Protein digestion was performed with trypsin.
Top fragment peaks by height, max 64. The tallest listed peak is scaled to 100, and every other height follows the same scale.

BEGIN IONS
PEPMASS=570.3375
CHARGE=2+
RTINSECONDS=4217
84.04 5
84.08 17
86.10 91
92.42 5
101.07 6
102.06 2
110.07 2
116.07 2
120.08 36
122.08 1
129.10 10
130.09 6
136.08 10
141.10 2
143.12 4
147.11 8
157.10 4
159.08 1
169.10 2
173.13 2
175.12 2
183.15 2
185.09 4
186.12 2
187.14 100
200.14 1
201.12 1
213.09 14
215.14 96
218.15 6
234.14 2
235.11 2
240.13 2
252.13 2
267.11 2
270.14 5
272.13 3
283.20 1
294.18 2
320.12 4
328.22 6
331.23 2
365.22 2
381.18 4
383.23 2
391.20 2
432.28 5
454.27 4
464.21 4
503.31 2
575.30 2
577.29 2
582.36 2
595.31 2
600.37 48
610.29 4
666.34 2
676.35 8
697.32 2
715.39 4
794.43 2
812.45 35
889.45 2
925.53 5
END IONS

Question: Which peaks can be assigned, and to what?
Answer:
147.11,y1+ +K
218.15,y2+ +A
331.23,y3+ +L
432.28,y4+ +T
503.31,y5+ +A
600.37,y6+ +P
715.39,y7+ +D
812.45,y8+ +P
925.53,y9+ +L
215.14,b2+ +TL
328.22,b3+ +L
129.10,y1-H2O+
130.09,y1-NH3+
200.14,y2-H2O+
201.12,y2-NH3+
582.36,y6-H2O+
794.43,y8-H2O+
454.27,y9-H2O++
187.14,a2+
141.10,internal-PA-CO
169.10,internal-PA
185.09,internal-PD-CO
213.09,internal-PD
252.13,internal-PAT-H2O
270.14,internal-PAT
381.18,internal-PDPA
383.23,internal-PATL
595.31,internal-PDPATL
84.08,K-NH3 immonium
86.10,L/I immonium

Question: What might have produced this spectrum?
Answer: TLLPDPATLAK (confidence 99%)